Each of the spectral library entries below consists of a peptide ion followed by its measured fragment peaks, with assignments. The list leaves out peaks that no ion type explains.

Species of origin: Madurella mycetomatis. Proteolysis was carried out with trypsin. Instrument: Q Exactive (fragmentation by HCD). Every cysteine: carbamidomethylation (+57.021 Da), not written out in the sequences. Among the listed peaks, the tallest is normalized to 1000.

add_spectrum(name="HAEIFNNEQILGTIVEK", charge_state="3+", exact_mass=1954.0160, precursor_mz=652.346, mz=[147.113, 181.109, 187.144, 197.128, 201.123, 209.103, 215.139, 226.082, 229.093, 229.118, 244.092, 254.150, 258.144, 272.160, 276.155, 320.135, 338.145, 371.231, 375.223, 385.246, 405.180, 413.696, 423.236, 433.220, 451.230, 478.217, 488.308, 570.307, 589.355, 598.300, 628.367, 646.375, 712.339, 759.461, 809.360, 826.387, 872.553, 938.404, 955.427, 1066.459, 1083.485], intensity=[207, 144, 227, 120, 95, 718, 130, 115, 90, 82, 128, 444, 317, 365, 232, 502, 673, 177, 460, 159, 85, 92, 243, 89, 1000, 125, 164, 142, 90, 510, 87, 651, 439, 575, 90, 262, 241, 88, 264, 141, 233], ion=["y1", "a2", "internal TI-CO", "internal TI-H2O", "internal VE-CO", "b2", "internal TI", "internal NE-H2O", "internal NN", "internal VE", "internal NE", "internal LGT-H2O", "y2-H2O", "internal LGT", "y2", "b3-H2O", "b3", "y7-H2O(2+)", "y3", "internal ILGT", "b7-NH3(2+)", "b7(2+)", "a4", "b4-H2O", "b4", "b8(2+)", "y4", "a5", "y5", "b5", "y6-H2O", "y6", "b6", "y7", "b7-NH3", "b7", "y8", "b8-NH3", "b8", "b9-NH3", "b9"])
Confidence: confident, 99%

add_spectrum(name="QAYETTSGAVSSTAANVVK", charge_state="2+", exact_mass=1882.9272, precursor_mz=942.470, mz=[147.112, 172.108, 182.092, 183.077, 200.103, 214.118, 246.180, 293.112, 345.156, 346.139, 363.165, 459.293, 474.201, 530.327, 694.313, 702.410, 789.435, 876.478, 975.549, 1103.598, 1190.638, 1291.688], intensity=[277, 543, 478, 276, 754, 204, 485, 614, 356, 707, 1000, 412, 415, 462, 311, 437, 291, 962, 632, 463, 616, 447], ion=["y1", "a2", "b2-H2O", "b2-NH3", "b2", "internal NV", "y2", "internal YE", "b3-H2O", "b3-NH3", "b3", "y4", "b4-H2O", "y5", "b6", "y7", "y8", "y9", "y10", "y12", "y13", "y14"])
Confidence: confident, 99%

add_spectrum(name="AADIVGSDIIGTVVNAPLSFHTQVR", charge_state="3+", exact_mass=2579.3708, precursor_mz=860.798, mz=[143.081, 171.113, 175.119, 201.123, 229.119, 242.076, 258.108, 260.088, 300.153, 343.198, 357.214, 359.156, 371.192, 373.172, 402.249, 470.262, 503.293, 640.354, 787.417, 874.449, 987.536, 1067.551, 1084.592, 1155.634, 1252.633, 1269.664, 1368.746, 1467.807, 1568.850, 1625.868, 1738.955], intensity=[237, 88, 81, 398, 106, 100, 1000, 122, 72, 421, 98, 107, 247, 133, 74, 67, 103, 127, 82, 117, 96, 89, 913, 297, 114, 454, 409, 122, 85, 323, 72], ion=["b2", "internal IG", "y1", "internal TV", "internal DI", "internal GSD-H2O", "b3", "internal GSD", "internal ADI", "a4", "internal IVGS", "internal VGSD", "b4", "internal GSDI", "y3", "b5", "y4", "y5", "y6", "y7", "y8", "y9-NH3", "y9", "y10", "y11-NH3", "y11", "y12", "y13", "y14", "y15", "y16"])
Confidence: confident, 99%

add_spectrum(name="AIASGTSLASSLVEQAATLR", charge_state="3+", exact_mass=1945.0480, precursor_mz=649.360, mz=[157.133, 159.076, 173.128, 175.119, 183.114, 185.128, 187.144, 201.123, 215.138, 240.098, 254.150, 256.164, 258.109, 272.161, 288.204, 389.251, 428.211, 460.289, 531.324, 570.285, 642.358, 659.382, 788.427, 887.498, 1087.599, 1174.641, 1245.671], intensity=[783, 127, 116, 407, 84, 463, 212, 315, 166, 118, 117, 119, 107, 103, 160, 235, 197, 465, 439, 284, 153, 448, 1000, 908, 160, 201, 201], ion=["a2", "internal AS", "internal SL-CO", "y1", "internal SL-H2O", "b2", "internal TL-CO", "internal SL", "internal TL", "internal EQ-H2O", "internal IAS-H2O", "b3", "internal EQ", "internal IAS", "y2", "y3", "internal VEQA", "y4", "y5", "b7-H2O", "y6-NH3", "y6", "y7", "y8", "y10", "y11", "y12"])
Confidence: probable, 90%

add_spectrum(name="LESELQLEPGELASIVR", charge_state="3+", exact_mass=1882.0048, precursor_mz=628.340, mz=[155.081, 159.076, 173.129, 175.118, 187.072, 199.072, 201.124, 215.138, 217.081, 242.149, 243.134, 284.123, 312.152, 441.200, 459.210, 474.302, 545.340, 572.298, 658.421, 844.492, 941.541], intensity=[207, 79, 143, 206, 109, 143, 152, 227, 176, 294, 199, 356, 127, 216, 180, 278, 396, 137, 392, 454, 1000], ion=["internal PG", "internal AS", "internal SI-CO", "y1", "internal GE", "internal ES-H2O", "internal SI", "a2", "internal ES", "internal LQ", "b2", "internal EPG", "b3-H2O", "b4-H2O", "b4", "y4", "y5", "b5", "y6", "y8", "y9"])
Confidence: confident, 99%

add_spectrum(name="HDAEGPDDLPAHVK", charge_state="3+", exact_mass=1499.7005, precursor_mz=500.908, mz=[147.113, 155.082, 159.076, 181.109, 187.071, 209.104, 209.140, 213.087, 237.134, 246.180, 253.093, 270.108, 276.168, 306.120, 306.156, 308.172, 324.131, 328.114, 383.240, 385.135, 405.224, 419.241, 425.178, 435.160, 453.173, 454.278, 482.201, 492.184, 510.194, 551.330, 664.416, 722.272, 819.291, 837.301], intensity=[199, 85, 64, 135, 93, 244, 262, 192, 362, 133, 855, 137, 188, 389, 857, 122, 373, 271, 389, 202, 381, 67, 96, 82, 485, 261, 75, 329, 784, 1000, 85, 245, 122, 633], ion=["y1", "internal GP", "internal DA-CO", "internal AH-CO", "internal DA", "internal AH", "internal HV-CO", "internal PD", "internal HV", "y2", "b2", "internal GPD", "y5(2+)", "b3-H2O", "internal PAH", "internal AHV", "b3", "internal PDD", "y3", "internal GPDD", "internal PAHV", "internal LPAH", "a4", "b4-H2O", "b4", "y4", "a5", "b5-H2O", "b5", "y5", "y6", "b7", "b8-H2O", "b8"])
Confidence: confident, 99%